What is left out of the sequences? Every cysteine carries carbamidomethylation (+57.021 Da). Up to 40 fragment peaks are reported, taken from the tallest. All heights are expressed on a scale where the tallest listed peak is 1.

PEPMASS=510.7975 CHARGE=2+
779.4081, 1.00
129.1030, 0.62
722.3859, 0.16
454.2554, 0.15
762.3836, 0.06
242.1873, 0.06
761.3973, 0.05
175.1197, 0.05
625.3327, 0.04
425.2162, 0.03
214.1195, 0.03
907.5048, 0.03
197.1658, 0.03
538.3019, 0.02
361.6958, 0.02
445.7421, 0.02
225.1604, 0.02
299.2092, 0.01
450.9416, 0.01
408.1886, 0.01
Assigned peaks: 175.1197: y1+ +R | 425.2162: y3+ +SY | 538.3019: y4+ +L | 625.3327: y5+ +S | 722.3859: y6+ +P | 361.6958: y6++ | 779.4081: y7+ +G | 907.5048: y8+ +K | 454.2554: y8++ | 242.1873: b2+ +IK | 299.2092: b3+ +G | 408.1886: y3-NH3+ | 761.3973: y7-H2O+ | 762.3836: y7-NH3+ | 445.7421: y8-NH3++ | 225.1604: b2-NH3+
What it could be:
- IKGPSLSYR, 0.99
Modified residues: none
Formula: C46H77N13O13
Precursor error: +4.0 ppm
Protein's organism: Homo sapiens
Measured neutral mass: 1019.580 Da
Residues the ladder does not order: S7-Y8

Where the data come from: The sample was prepared from Homo sapiens. The fragments were produced by HCD.